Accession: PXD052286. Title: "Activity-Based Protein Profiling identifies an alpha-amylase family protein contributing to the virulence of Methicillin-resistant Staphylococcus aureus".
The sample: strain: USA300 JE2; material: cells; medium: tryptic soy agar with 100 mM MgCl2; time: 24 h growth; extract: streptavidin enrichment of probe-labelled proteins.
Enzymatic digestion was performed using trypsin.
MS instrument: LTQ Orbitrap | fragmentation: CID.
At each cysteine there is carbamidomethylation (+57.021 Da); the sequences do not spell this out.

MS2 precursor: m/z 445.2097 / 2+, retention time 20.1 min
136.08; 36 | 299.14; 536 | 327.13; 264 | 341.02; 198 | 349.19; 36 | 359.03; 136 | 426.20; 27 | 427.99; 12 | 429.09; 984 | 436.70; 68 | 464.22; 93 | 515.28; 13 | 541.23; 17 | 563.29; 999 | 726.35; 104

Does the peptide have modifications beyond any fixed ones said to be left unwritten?
The answer is no.

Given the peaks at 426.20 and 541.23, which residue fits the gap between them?
Here the gap is 115.03, a match for aspartate (D) with its residue mass of 115.03.

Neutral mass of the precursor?
The value is 888.405 Da, the product of (m/z − 1.00728) and 2.

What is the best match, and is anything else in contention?
#1 YYVDMAK 99%

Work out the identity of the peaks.
136.08 immonium Y | 299.14 a2 | 327.13 b2 | 349.19 y3 | 426.20 b3 | 436.70 p-NH3²⁺ | 464.22 y4 | 541.23 b4 | 563.29 y5 | 726.35 y6

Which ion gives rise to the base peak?
m/z 563.29 is assigned as y5, that is, the last 5 residues (VDMAK), charge 1+.

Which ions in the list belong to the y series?
y3, y4, y5 and y6.

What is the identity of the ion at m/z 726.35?
The ion observed at m/z 726.35 is y6. It represents the last 6 residues (YVDMAK), charge 1+.

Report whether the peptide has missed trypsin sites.
It has none.